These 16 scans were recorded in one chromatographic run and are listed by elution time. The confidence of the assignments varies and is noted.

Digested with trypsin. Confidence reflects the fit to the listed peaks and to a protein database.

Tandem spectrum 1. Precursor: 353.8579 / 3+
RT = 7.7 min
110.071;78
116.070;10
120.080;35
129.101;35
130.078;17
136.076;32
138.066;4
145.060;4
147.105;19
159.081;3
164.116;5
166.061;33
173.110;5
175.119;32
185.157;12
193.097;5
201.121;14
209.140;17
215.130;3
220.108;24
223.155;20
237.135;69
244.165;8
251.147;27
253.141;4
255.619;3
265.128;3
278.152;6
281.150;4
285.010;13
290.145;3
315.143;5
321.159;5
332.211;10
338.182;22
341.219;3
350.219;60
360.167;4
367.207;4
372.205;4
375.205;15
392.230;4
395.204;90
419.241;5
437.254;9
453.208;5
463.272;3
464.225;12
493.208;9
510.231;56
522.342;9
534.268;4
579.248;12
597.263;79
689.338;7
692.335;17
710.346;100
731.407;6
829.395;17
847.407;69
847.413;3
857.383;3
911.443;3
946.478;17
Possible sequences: {"LVHLSN(deam)GYR": "99%"}
Monoisotopic mass: 1058.5509 Da; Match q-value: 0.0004
Fragment annotation:
- y1+, 175.119
- y2+, 338.182
- y3+, 395.204
- y4+, 510.231
- y4++, 255.619
- y5+, 597.263
- y6+, 710.346
- y7+, 847.407
- y8+, 946.478
- b3+, 350.219
- y2-NH3+, 321.159
- y4-NH3+, 493.208
- y5-H2O+, 579.248
- y6-H2O+, 692.335
- y7-H2O+, 829.395
- b3-H2O+, 332.211
- int(VH-CO), 209.140
- int(VH), 237.135
- int(VHLS), 437.254
- int(HLSN(deam)), 453.208
- immonium H, 110.071
- immonium Y, 136.076

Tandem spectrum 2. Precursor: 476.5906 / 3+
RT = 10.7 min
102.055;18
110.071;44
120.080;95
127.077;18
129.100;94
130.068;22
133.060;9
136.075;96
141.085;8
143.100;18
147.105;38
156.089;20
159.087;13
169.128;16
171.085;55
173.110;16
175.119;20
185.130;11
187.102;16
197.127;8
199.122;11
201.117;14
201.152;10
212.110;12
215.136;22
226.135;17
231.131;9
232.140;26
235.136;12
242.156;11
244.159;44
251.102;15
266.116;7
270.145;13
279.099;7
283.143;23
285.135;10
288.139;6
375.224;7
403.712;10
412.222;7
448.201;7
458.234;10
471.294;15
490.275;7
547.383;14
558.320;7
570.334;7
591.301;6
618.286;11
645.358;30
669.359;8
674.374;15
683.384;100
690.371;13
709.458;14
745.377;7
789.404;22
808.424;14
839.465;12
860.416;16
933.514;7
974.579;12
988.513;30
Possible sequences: {"LEPVKDDDQLVR at M+1": "60%"}
Fragment annotation:
- y1+, 175.119
- y6+, 745.377
- y7+, 860.416
- y8+, 988.513
- b8-NH3++, 448.201
- a2+, 215.136
- immonium E, 102.055

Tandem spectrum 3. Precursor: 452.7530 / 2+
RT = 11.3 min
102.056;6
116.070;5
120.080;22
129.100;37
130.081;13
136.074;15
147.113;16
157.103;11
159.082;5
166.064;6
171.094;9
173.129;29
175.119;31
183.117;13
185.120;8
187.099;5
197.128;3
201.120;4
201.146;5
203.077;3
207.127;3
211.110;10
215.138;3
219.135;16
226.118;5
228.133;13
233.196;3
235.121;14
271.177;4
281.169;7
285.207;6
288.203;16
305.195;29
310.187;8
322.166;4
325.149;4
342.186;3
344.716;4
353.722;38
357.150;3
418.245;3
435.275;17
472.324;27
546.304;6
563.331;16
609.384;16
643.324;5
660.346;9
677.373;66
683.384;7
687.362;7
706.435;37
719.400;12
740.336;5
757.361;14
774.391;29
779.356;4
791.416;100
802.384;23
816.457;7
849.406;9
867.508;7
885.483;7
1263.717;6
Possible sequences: {"INNQFIR": "99%"}
Monoisotopic mass: 903.4926 Da; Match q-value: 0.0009
Fragment annotation:
- y1+, 175.119
- y2+, 288.203
- y3+, 435.275
- y4+, 563.331
- y5+, 677.373
- y6+, 791.416
- b2+, 228.133
- y2-NH3+, 271.177
- y3-NH3+, 418.245
- y4-NH3+, 546.304
- y5-NH3+, 660.346
- y6-NH3+, 774.391
- b2-NH3+, 211.110
- b3-NH3+, 325.149
- int(NNQ), 357.150
- immonium F, 120.080

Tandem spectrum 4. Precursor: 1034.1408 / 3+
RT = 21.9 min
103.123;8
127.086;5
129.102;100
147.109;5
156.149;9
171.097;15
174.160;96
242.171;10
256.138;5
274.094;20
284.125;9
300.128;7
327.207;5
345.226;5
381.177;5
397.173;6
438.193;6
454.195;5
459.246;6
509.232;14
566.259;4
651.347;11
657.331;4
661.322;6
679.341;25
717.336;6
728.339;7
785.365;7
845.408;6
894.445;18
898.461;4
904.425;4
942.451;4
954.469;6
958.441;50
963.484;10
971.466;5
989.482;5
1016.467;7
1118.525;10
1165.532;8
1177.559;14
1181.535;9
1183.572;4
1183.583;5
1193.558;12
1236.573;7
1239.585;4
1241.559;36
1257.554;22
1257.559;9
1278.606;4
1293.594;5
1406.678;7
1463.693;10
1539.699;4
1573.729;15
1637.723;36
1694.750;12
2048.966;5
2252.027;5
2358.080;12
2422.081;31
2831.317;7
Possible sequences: {"GLP(ox)GP(ox)PGAP(ox)GPQGFQGPP(ox)GEPGEP(ox)GASGPM(ox)GPR": "15%", "GLP(ox)GPP(ox)GAP(ox)GPQGFQGP(ox)PGEPGEP(ox)GASGPM(ox)GPR": "15%"}
The peaks do not settle the modification site.
Fragment annotation (first sequence):
- y7+, 717.336
- y10+, 958.441
- y13+, 1241.559
- y17+, 1637.723
- y18+, 1694.750
- y23+, 2252.027
- y25+, 2422.081
- b8+, 679.341
- b14+, 1278.606
- b15+, 1406.678
- b16+, 1463.693
- y10-CH4SO+, 894.445
- y13-CH4SO+, 1177.559
- y17-CH4SO+, 1573.729
- y25-CH4SO+, 2358.080
- b8-H2O+, 661.322
- a8+, 651.347
- int(P(ox)GP(ox)), 284.125
- int(P(ox)GP(ox)P), 381.177
- int(PP(ox)GE), 397.173
- int(P(ox)GEPG), 454.195
- int(P(ox)GP(ox)PGA), 509.232

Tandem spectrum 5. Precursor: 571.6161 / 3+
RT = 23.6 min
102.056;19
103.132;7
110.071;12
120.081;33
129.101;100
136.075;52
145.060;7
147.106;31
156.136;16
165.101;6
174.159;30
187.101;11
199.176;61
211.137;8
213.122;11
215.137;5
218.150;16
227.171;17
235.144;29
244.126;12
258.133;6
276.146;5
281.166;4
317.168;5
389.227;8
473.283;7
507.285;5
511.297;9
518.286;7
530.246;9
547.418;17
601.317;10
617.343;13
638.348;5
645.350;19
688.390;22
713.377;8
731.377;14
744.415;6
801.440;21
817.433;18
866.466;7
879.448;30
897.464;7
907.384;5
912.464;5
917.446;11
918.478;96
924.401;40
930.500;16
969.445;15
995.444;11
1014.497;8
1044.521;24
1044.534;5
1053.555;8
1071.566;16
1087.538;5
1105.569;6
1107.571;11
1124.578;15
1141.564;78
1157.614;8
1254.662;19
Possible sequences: {"SGENAPLNEGVSVHFR": "90%"}
Monoisotopic mass: 1711.8278 Da; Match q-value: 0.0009
Fragment annotation:
- y5+, 645.350
- y6+, 744.415
- y7+, 801.440
- y9+, 1044.521
- y10+, 1157.614
- y11+, 1254.662
- b2+, 145.060
- b10+, 969.445
- y8-H2O+, 912.464
- immonium E, 102.056
- immonium H, 110.071
- immonium F, 120.081

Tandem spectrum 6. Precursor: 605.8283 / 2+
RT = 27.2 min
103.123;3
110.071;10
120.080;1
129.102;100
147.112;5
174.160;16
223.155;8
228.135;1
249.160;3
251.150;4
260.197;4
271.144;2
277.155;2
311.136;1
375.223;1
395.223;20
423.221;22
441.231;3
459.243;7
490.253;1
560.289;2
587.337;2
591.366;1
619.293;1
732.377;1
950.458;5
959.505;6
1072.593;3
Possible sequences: {"HINLLEDDIK at M+1": "99%"}
Monoisotopic mass: 1208.6401 Da; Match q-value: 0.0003
Fragment annotation:
- y1+, 147.112
- y2+, 260.197
- y3+, 375.223
- y4+, 490.253
- y5+, 619.293
- y6+, 732.377
- y8+, 959.505
- y9+, 1072.593
- b2+, 251.150
- b5+, 591.366
- b8+, 950.458
- y1-H2O+, 129.102
- a2+, 223.155
- immonium H, 110.071

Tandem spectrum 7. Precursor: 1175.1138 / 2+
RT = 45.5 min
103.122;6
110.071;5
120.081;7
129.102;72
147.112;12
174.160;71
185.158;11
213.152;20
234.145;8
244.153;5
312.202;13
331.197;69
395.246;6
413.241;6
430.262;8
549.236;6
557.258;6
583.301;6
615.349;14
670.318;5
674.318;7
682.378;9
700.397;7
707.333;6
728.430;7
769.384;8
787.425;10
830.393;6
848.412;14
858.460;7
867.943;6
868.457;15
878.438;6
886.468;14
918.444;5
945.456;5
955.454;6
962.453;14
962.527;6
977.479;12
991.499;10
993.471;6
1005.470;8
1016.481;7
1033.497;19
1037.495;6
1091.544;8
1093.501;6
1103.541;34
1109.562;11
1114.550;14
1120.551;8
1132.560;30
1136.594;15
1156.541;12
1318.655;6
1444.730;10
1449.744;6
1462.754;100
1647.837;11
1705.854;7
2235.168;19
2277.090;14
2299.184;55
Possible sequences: {"IVVTETGWPTQGSTYINAVPSK at M+1": "99%"}
Monoisotopic mass: 2347.2060 Da; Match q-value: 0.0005
Fragment annotation:
- y1+, 147.112
- y2+, 234.145
- y3+, 331.197
- y4+, 430.262
- y6+, 615.349
- y7+, 728.430
- y11+, 1136.594
- y14+, 1462.754
- y16+, 1705.854
- b8+, 886.468
- y1-H2O+, 129.102
- y4-NH3+, 413.241
- y14-H2O+, 1444.730
- y21-NH3++, 1109.562
- b7-H2O+, 682.378
- b8-H2O+, 868.457

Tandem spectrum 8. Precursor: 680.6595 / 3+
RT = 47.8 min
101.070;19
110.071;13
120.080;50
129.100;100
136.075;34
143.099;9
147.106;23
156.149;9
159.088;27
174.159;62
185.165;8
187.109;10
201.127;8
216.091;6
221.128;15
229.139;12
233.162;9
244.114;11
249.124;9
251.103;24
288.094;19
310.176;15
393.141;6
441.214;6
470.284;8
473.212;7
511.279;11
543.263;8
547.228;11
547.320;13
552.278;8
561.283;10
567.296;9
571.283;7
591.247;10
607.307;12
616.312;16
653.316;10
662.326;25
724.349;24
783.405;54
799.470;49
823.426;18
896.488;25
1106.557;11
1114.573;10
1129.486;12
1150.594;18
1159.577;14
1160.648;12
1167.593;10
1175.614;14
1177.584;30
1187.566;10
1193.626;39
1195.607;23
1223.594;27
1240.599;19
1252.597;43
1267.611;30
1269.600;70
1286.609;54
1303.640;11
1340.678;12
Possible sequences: {"FTGYGGEQSSQIWSSIYK at M+2": "60%"}
Fragment annotation:
- y2+, 310.176
- y6+, 783.405
- y7+, 896.488
- b2+, 249.124
- a2+, 221.128
- immonium Q, 101.070
- immonium F, 120.080
- immonium Y, 136.075

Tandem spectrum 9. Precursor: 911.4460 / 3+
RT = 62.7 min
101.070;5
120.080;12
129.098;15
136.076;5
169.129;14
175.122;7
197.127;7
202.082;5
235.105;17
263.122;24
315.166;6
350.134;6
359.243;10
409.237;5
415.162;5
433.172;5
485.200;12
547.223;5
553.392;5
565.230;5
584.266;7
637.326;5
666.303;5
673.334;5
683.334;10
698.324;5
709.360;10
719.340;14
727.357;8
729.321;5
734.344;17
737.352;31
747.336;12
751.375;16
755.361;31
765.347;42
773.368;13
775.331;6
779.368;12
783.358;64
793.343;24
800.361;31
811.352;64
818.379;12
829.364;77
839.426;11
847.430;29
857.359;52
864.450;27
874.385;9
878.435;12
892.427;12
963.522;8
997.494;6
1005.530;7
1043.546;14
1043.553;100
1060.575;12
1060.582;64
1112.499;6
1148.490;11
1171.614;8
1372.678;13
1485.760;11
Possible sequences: {"DFSTNPNSADVVLN(-nh3)SQPVLNYDALR": "40%", "DFSTNPNSADVVLNSQ(-nh3)PVLNYDALR": "25%"}
The peaks do not settle the modification site.
Fragment annotation (first sequence):
- y1+, 175.122
- y3+, 359.243
- y5+, 637.326
- y6+, 751.375
- y7+, 864.450
- y8+, 963.522
- y9+, 1060.575
- y12+, 1372.678
- y13+, 1485.760
- b3+, 350.134
- b5+, 565.230
- b11+, 1148.490
- y6-NH3+, 734.344
- y7-NH3+, 847.430
- y9-NH3+, 1043.553
- y10-NH3+, 1171.614
- b4-H2O+, 433.172
- b5-H2O+, 547.223
- a2+, 235.105
- int(PNSAD), 485.200
- int(PNSADV), 584.266
- immonium Q, 101.070
- immonium F, 120.080
- immonium Y, 136.076

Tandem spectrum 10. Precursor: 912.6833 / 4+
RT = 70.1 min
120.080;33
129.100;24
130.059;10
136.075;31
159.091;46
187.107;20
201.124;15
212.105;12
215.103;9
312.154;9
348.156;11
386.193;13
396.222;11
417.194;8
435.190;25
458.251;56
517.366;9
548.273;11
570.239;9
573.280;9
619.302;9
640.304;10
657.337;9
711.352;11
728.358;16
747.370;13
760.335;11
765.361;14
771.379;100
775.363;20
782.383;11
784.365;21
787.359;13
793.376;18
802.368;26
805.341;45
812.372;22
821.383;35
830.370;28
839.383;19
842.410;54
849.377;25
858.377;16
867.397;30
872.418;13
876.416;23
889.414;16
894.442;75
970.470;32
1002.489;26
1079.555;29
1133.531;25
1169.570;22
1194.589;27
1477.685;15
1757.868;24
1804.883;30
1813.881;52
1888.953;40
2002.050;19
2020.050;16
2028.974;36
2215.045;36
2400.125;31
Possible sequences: {"ISESPNFGGIMLWDASQGFTNTVDGKPYVEQMK at M+1": "85%"}
Monoisotopic mass: 3645.7120 Da; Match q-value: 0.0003
Fragment annotation:
- y7+, 894.442
- y9+, 1079.555
- y10+, 1194.589
- y16+, 1813.881
- y18+, 2028.974
- y20+, 2215.045
- b2+, 201.124
- b4+, 417.194
- b7+, 775.363
- b9+, 889.414
- b10+, 1002.489
- b11+, 1133.531
- b3-H2O+, 312.154
- a7+, 747.370
- immonium F, 120.080
- immonium Y, 136.075
- immonium W, 159.091

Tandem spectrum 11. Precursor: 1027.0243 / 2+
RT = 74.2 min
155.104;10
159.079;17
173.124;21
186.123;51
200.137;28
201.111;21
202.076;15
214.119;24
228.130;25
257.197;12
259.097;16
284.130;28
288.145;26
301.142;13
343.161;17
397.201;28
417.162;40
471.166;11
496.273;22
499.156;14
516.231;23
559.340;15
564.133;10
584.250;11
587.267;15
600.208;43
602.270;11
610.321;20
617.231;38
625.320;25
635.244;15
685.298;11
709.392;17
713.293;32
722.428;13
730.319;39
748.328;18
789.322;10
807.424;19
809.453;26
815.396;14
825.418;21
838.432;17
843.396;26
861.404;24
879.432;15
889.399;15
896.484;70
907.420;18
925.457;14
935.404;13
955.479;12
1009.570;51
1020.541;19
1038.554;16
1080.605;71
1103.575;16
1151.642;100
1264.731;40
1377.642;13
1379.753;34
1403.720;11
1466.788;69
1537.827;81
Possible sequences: {"SAEEVASDIAALSSYGTIRL": "99%"}
Monoisotopic mass: 2052.0375 Da; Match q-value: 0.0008
Fragment annotation:
- y6+, 722.428
- y7+, 809.453
- y8+, 896.484
- y9+, 1009.570
- y10+, 1080.605
- y11+, 1151.642
- y12+, 1264.731
- y13+, 1379.753
- y14+, 1466.788
- y15+, 1537.827
- b2+, 159.079
- b4+, 417.162
- b5+, 516.231
- b6+, 587.267
- b8+, 789.322

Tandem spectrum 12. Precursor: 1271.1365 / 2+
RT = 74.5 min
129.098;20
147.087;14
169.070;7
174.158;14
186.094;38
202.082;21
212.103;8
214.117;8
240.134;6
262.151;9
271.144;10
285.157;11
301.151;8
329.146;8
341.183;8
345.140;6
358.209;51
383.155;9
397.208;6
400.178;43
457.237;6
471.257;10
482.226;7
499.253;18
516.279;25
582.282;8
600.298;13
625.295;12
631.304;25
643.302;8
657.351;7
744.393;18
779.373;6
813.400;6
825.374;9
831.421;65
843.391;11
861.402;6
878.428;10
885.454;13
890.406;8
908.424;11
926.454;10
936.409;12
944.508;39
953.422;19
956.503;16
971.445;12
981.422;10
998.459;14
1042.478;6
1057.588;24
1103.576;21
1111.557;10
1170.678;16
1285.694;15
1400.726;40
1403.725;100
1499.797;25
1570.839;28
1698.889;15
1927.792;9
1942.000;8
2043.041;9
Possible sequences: {"ANVDVTN(deam)QQAVDDLLLSLDGTPNK": "70%", "ANVDVTNQ(deam)QAVDDLLLSLDGTPNK": "25%"}
The peaks do not settle the modification site.
Fragment annotation (first sequence):
- y3+, 358.209
- y5+, 516.279
- y6+, 631.304
- y7+, 744.393
- y8+, 831.421
- y9+, 944.508
- y10+, 1057.588
- y11+, 1170.678
- y12+, 1285.694
- y13+, 1400.726
- y14+, 1499.797
- y15+, 1570.839
- y16+, 1698.889
- y18+, 1942.000
- y19+, 2043.041
- b3+, 285.157
- b4+, 400.178
- b5+, 499.253
- b6+, 600.298
- b8+, 843.391
- b9+, 971.445
- b10+, 1042.478
- y3-NH3+, 341.183
- y8-H2O+, 813.400
- b4-NH3+, 383.155
- b5-NH3+, 482.226
- b6-H2O+, 582.282
- b8-H2O+, 825.374
- b9-H2O+, 953.422
- a5+, 471.257
- int(PN), 212.103
- int(NV), 214.117
- int(NVD), 329.146
- int(TN(deam)Q), 345.140

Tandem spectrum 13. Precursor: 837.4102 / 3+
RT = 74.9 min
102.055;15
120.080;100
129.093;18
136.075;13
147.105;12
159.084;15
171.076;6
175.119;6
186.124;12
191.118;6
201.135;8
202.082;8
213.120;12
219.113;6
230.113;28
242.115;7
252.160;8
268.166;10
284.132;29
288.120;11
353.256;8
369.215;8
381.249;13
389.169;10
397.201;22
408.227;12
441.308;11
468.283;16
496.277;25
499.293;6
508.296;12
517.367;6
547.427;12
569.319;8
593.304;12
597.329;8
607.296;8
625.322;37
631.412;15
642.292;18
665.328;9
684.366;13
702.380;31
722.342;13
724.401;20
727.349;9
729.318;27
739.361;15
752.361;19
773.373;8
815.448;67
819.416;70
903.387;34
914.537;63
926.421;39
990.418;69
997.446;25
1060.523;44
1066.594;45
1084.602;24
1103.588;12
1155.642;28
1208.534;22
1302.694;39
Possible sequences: {"PLGISSFIVTSAEFASSSSSM(ox)NFK": "90%"}
Monoisotopic mass: 2509.2047 Da; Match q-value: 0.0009
Fragment annotation:
- y3+, 408.227
- y5+, 642.292
- y6+, 729.318
- y8+, 903.387
- y9+, 990.418
- y11+, 1208.534
- b3+, 268.166
- b4+, 381.249
- b5+, 468.283
- b7+, 702.380
- b9+, 914.537
- b13+, 1302.694
- y6-CH4SO+, 665.328
- y7-CH4SO+, 752.361
- y9-CH4SO+, 926.421
- b7-H2O+, 684.366
- b11-H2O+, 1084.602
- b12-H2O+, 1155.642
- a4+, 353.256
- int(SAE), 288.120
- int(TSAE), 389.169
- immonium E, 102.055
- immonium F, 120.080

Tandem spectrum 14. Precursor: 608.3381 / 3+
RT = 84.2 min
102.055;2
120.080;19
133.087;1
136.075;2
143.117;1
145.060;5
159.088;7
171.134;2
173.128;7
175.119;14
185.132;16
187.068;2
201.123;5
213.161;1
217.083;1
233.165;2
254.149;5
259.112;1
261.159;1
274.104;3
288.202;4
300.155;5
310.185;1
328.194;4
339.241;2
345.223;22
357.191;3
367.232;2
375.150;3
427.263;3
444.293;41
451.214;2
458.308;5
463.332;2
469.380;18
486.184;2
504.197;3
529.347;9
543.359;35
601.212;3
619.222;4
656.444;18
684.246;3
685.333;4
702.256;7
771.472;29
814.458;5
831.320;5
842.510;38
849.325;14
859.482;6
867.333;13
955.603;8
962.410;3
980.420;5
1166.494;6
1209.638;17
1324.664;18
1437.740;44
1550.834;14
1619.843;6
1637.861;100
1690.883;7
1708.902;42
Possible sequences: {"TEVLM(ox)ENFRRAIGLR at M+2": "70%"}
Fragment annotation:
- y1+, 175.119
- y2+, 288.202
- y3+, 345.223
- y4+, 458.308
- y5+, 529.347
- y3-NH3+, 328.194
- immonium E, 102.055
- immonium F, 120.080

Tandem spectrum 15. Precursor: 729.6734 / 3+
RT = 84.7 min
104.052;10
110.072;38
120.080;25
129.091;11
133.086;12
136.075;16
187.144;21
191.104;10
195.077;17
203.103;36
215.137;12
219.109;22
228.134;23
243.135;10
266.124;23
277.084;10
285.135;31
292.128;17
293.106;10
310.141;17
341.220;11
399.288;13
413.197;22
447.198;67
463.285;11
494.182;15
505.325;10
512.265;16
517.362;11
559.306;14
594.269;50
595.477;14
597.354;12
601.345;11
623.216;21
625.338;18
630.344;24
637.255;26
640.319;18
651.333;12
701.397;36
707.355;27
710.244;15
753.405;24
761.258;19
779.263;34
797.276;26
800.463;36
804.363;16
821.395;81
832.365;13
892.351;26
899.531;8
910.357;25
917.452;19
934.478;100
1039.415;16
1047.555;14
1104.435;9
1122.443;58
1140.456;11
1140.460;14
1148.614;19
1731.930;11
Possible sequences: {"MSQM(ox)ESSIETIINIFHQY": "50%", "M(ox)SQMESSIETIINIFHQY": "45%"}
The peaks do not settle the modification site.
Fragment annotation (first sequence):
- y2+, 310.141
- y3+, 447.198
- y4+, 594.269
- y5+, 707.355
- y6+, 821.395
- y7+, 934.478
- y8+, 1047.555
- y9+, 1148.614
- b4+, 494.182
- b5+, 623.216
- b6+, 710.244
- b7+, 797.276
- b8+, 910.357
- b9+, 1039.415
- b10+, 1140.456
- y2-H2O+, 292.128
- y6-NH3+, 804.363
- y7-NH3+, 917.452
- b7-H2O+, 779.263
- b8-H2O+, 892.351
- b10-H2O+, 1122.443
- int(IN), 228.134
- int(IE), 243.135
- int(HQ), 266.124
- int(M(ox)E), 277.084
- int(FH), 285.135
- int(IIN), 341.220
- int(FHQ), 413.197
- int(NIFH), 512.265
- immonium M, 104.052
- immonium H, 110.072
- immonium F, 120.080
- immonium Y, 136.075

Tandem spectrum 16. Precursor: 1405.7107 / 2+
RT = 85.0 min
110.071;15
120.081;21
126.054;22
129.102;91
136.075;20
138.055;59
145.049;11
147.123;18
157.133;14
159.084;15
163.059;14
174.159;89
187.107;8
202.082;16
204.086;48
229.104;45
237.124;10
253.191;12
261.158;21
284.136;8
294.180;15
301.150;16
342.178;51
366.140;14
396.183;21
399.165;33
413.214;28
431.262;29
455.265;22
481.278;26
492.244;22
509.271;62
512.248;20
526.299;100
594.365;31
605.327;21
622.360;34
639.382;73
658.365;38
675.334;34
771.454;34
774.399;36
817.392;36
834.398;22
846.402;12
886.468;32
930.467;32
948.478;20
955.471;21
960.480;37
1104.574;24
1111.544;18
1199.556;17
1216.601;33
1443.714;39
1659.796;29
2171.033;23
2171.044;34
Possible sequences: {"AIINNIPWDISEGGIQQWVEDGLNK at M+1": "90%"}
Monoisotopic mass: 2808.4083 Da; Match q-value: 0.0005
Fragment annotation:
- y2+, 261.158
- y4+, 431.262
- y6+, 675.334
- y7+, 774.399
- y8+, 960.480
- y10+, 1216.601
- y13+, 1443.714
- y15+, 1659.796
- y19+, 2171.044
- b5+, 526.299
- b6+, 639.382
- y1-H2O+, 129.102
- b5-NH3+, 509.271
- b6-NH3+, 622.360
- a2+, 157.133
- int(INN), 342.178
- int(PWD), 399.165
- int(IINN), 455.265
- int(IPWD), 512.248